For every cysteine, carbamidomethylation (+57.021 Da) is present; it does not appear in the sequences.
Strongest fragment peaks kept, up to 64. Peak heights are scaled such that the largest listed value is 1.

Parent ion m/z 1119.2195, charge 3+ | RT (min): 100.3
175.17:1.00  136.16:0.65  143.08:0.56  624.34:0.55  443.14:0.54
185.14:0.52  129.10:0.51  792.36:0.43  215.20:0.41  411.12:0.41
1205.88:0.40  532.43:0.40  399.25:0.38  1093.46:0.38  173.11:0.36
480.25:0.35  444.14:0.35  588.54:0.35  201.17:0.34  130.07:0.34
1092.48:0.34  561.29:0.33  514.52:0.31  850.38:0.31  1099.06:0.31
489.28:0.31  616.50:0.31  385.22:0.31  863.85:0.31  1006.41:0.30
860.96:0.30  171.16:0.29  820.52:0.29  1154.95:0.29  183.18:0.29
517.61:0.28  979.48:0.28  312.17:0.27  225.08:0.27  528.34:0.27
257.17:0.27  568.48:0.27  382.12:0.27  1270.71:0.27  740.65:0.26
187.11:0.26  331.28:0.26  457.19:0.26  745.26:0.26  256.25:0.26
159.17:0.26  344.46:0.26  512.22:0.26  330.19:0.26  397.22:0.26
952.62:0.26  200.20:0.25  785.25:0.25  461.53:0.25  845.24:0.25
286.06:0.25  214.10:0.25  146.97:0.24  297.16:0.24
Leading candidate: GRPLPGGGQIELAAYDPDDDLILEDEQGFVR (90%)
Theoretical neutral mass: 3354.6368 Da | Precursor error: -0.0 ppm | Cleavages seen: 8 of 30 | Stretches of unproven order: G1-R2, P3-Q9, I10-L12, A13-L21, D25-V30
Peaks accounted for:
175.17  y1
850.38  y7
979.48  y8
1092.48  y9
1205.88  y10
214.10  b2
820.52  b9
411.12  b9^2
588.54  b12^2
256.25  y2-18
257.17  y2-17
136.16  imm(Y)

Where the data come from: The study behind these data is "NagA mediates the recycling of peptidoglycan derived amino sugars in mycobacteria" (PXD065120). Origin (species): Mycolicibacterium smegmatis. The sample: material: whole cells; medium: Middlebrook 7H9; time: mid-exponential phase (OD600 0.8); genotype: wild type. Protein digestion was performed with trypsin. What were the spectra measured on? Orbitrap Fusion. Fragment m/z values are accurate only to about 0.5.